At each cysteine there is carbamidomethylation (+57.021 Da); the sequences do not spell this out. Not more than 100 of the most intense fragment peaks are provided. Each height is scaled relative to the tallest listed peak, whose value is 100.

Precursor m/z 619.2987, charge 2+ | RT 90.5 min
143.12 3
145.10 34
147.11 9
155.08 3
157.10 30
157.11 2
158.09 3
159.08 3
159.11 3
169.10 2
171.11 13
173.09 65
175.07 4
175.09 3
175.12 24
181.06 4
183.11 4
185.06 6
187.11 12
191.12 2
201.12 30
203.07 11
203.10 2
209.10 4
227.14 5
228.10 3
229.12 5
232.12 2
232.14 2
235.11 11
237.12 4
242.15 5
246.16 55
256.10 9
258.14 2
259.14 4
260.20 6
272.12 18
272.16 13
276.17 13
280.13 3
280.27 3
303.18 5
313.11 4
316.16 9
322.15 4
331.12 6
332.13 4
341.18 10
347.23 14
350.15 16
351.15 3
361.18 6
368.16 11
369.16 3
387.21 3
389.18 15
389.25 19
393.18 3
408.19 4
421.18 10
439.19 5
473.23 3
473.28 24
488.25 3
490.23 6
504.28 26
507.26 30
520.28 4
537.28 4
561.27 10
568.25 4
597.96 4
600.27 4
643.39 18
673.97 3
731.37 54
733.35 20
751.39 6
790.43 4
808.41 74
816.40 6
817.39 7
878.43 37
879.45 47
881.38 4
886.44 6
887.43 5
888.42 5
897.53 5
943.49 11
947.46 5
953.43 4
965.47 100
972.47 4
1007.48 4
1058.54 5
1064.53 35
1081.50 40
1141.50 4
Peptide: GVDSAGMLCSLK
Estimated probability: 0.99
Modified residues: only the fixed ones; Formula: C50H88N14O18S2; Mass error: -1.1 ppm; Bonds covered: 9 of 11; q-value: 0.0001; From protein: Phenylalanine--tRNA ligase beta subunit (pheT, Q6MMJ1); Position in protein: 115-126; Species: Bdellovibrio bacteriovorus; Observed mass: 1236.583 Da; Residues whose order the peaks leave open: G1-V2, M7-L8
Identified fragments:
147.11  y1
260.20  y2
347.23  y3
507.26  y4
751.39  y6
808.41  y7
879.45  y8
1081.50  y10
157.10  b2
272.12  b3
331.12  internal-DSAG

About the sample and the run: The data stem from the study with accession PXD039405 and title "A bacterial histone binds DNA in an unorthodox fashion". Experimental condition: organism: Bdellovibrio bacteriovorus; material: cells; extract: whole cell extract; method: Q Exactive, HCD, 120 min gradient. Enzyme: trypsin. Fragmentation was carried out by HCD.